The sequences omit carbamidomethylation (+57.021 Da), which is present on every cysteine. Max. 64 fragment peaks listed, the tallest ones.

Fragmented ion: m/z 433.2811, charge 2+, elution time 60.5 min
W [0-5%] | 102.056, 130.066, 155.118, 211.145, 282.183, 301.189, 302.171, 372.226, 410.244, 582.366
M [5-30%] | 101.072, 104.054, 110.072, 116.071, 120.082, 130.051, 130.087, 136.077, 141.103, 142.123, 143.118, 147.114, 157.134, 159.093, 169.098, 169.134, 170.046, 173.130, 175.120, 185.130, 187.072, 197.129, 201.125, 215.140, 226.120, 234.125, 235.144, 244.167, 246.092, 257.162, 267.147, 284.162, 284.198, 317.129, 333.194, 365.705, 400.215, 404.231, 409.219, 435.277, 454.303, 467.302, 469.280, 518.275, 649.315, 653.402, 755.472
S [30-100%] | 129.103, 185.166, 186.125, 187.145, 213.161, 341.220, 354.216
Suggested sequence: VLALPAGKP
Chance of being right: 0.99
Mods: none
Molecular formula: C41H72N10O10
Mass error: +5.0 ppm
Bonds covered: 7 of 8
Protein match: Endonuclease (CAALFM_C500280CA, Q5A4X9)
Residues: 312-320
Taxon: Candida albicans
Observed mass: 864.548 Da
Order not fixed by the main ion series: V1-L2
Peak labels: 116.071: y_1 | 244.167: y_2 | 301.189: y_3 | 372.226: y_4 | 469.280: y_5 | 235.144: y_5(2+) | 582.366: y_6 | 653.402: y_7 | 213.161: b_2 | 284.198: b_3 | 284.162: y_3-NH3 | 354.216: y_4-H2O | 185.166: a_2 | 226.120: int(PAG) | 257.162: int(AGK) | 282.183: int(ALP)

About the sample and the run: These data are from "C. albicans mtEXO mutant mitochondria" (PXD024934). The sample under study is from Candida albicans. Sample conditions: material: isolated mitochondria; extract: FASP trypsin digest. Cleaved with trypsin. MS2 spectra: HCD, acquired on LTQ Orbitrap Elite.